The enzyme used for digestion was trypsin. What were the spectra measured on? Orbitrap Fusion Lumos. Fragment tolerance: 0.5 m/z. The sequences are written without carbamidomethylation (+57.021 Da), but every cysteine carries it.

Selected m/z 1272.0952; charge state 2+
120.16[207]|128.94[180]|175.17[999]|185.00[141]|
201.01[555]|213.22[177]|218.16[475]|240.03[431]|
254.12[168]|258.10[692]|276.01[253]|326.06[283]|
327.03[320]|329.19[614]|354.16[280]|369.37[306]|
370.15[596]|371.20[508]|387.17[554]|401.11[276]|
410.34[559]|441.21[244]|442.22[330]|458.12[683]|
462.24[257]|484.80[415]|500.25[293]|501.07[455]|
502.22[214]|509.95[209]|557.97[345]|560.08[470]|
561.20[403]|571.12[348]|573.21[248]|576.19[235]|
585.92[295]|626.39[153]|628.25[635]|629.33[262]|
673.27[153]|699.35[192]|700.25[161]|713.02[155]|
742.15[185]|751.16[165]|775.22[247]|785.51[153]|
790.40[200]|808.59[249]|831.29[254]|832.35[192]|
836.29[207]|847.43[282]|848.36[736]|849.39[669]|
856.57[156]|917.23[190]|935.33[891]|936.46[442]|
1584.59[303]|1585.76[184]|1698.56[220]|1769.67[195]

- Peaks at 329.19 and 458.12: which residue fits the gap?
  gap=128.93; residue=glutamate (E); residue mass=129.04

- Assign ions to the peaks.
  immonium F = 120.16, y1 = 175.17, b2 = 201.01, b3 = 329.19, y3-NH3 = 370.15, y3 = 387.17, b4-NH3 = 441.21, b4 = 458.12, y4 = 501.07, b5 = 571.12, b6 = 628.25, b6+i = 629.33, y6 = 751.16, b7 = 775.22, y7-NH3 = 831.29, y7 = 848.36, y8 = 935.33, y8+i = 936.46, y13 = 1584.59, y13+i = 1585.76

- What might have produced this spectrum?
  #1 AEQELGFAIQTCFISPYSNPDR	almost certain

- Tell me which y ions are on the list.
  y1, y3, y4, y6, y7, y8 and y13.

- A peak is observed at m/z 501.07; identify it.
  The peak at m/z 501.07 comes from y4, that is, the last 4 residues (NPDR), charge 1+.